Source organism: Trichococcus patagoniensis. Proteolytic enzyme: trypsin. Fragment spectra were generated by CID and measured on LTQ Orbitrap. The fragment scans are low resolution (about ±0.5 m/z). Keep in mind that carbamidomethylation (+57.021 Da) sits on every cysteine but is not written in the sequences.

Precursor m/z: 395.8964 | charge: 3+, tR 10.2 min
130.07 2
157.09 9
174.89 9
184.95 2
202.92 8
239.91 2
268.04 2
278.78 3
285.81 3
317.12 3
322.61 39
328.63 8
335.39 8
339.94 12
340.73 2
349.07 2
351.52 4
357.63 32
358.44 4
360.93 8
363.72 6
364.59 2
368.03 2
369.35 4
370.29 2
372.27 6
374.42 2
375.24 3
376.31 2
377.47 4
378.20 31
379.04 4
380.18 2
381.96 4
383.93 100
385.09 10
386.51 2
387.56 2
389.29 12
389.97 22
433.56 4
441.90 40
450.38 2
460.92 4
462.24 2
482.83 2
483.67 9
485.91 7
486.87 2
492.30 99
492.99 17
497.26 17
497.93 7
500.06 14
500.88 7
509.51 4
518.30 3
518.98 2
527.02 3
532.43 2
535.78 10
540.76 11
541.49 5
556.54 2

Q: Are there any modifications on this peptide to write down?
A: Modifications to report: none.

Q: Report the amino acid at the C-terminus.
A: Residue: arginine (R).

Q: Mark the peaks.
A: 492.30 is y8²⁺ | 441.90 is y7²⁺ | 357.63 is y9³⁺ | 389.97 is precursor-H2O³⁺ | 497.26 is b9-H2O²⁺ | 535.78 is y9²⁺ | 157.09 is y1-H2O | 174.89 is y1 or a2 | 335.39 is y5²⁺ | 202.92 is b2

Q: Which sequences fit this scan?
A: {"DSTNVIKRPR": 0.99}

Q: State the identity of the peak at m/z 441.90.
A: The peak at m/z 441.90 is the ion y7²⁺, which here means the last 7 residues (NVIKRPR), charge 2+.

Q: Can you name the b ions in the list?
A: b2.

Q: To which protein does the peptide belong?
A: Large ribosomal subunit assembly factor BipA (bipA, A0A2T5IRC9), residues 556 to 565.

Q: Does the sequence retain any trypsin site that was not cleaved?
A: 1, located after K7.